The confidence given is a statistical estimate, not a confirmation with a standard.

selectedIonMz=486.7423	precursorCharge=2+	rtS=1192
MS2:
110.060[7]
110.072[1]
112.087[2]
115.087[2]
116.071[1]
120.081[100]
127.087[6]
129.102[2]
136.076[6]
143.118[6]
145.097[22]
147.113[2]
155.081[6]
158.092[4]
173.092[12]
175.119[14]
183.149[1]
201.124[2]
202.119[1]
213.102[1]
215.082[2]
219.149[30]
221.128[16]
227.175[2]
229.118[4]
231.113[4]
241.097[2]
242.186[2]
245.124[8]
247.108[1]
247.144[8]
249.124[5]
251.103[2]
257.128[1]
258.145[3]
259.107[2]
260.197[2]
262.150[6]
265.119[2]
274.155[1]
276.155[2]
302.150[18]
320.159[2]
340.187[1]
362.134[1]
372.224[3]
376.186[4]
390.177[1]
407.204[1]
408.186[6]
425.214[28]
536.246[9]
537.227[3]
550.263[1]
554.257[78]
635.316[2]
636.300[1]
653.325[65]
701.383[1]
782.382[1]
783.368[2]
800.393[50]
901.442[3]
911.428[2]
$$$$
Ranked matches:
* ATFVEYSR (prob. 0.99)
Precursor mass error: -1.2 ppm
Bonds covered: 7 of 7
Protein match: Mucin-5B (MUC5B, Q9HC84)
Taxon: Homo sapiens
Measured neutral mass: 971.470 Da
Termini: one end was not made by the enzyme
Order not shown by the fragments: none
Assignments: immonium F at 120.081, y4 at 554.257, y5 at 653.325, y6 at 800.393, int FV-CO at 219.149, y3 at 425.214, a2 at 145.097, b3-H2O at 302.150, int TF-CO at 221.128, y1 at 175.119, b2 at 173.092, y4-H2O at 536.246, y2-NH3 at 245.124, int FV at 247.144, y3-NH3 at 408.186, b2-H2O at 155.081, y2 at 262.150, immonium Y at 136.076, int TF at 249.124, int VE at 229.118, y1-NH3 at 158.092, int TF-H2O at 231.113, int FVE at 376.186, y7 at 901.442, y4-NH3 at 537.227, b3 at 320.159, y6-NH3 at 783.368, int VE-CO at 201.124, int YS at 251.103, immonium R-NH3 at 112.087, y5-H2O at 635.316, y6-H2O at 782.382, y3-H2O at 407.204, y5-NH3 at 636.300

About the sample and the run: The sample material stems from Homo sapiens. Sample details: material: sputum. The protease used was trypsin. Analysis was carried out on Q Exactive HF.